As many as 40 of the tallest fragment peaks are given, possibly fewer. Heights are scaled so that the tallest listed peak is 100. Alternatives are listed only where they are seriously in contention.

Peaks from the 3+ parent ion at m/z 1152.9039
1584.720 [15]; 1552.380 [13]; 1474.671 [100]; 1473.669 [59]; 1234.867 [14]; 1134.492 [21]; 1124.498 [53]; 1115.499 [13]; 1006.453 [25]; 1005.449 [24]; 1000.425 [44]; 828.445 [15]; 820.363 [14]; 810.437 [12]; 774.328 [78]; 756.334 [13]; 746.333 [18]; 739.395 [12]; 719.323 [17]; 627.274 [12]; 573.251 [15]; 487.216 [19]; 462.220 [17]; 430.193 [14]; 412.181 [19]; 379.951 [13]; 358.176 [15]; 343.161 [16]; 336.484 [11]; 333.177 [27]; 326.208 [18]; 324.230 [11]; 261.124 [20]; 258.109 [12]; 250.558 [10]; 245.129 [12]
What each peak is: 333.177 y3+ +GEK, 462.220 y4+ +E, 719.323 y6+ +EQ, 820.363 y7+ +T, 1005.449 y9+ +AN, 1134.492 y10+ +E, 1473.669 y13+ +PEI, 430.193 b4+, 828.445 b8+, 573.251 y5-NH3+, 412.181 b4-H2O+, 739.395 b7-H2O+, 810.437 b8-H2O+, 343.161 internal LND, 358.176 internal PPY, 487.216 internal PPYE, 1006.453 y9+ isotope, 1474.671 y13+ isotope
Sequence: SLNDLLTALIGVPPYEGTEPEIEANTEQEGEK [strong, 90%]
Formula: C150H238N36O57; Calculated monoisotopic mass: 3455.6832 Da; Error: +1.9 ppm; Bonds covered: 9 of 31; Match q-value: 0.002; Organism: Saccharomyces cerevisiae; Peptide ends: one end was not made by the enzyme; Order taken from the database: S1-D4, L5-A8, L9-E19, P20-I22, A24-N25, E27-Q28, G30-K32

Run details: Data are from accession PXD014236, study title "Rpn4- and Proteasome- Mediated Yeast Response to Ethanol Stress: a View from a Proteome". The analysed material came from Saccharomyces cerevisiae. Sample conditions: medium: YPD. Proteolysis was carried out with trypsin. The mass spectrometer used for acquisition was Q Exactive HF.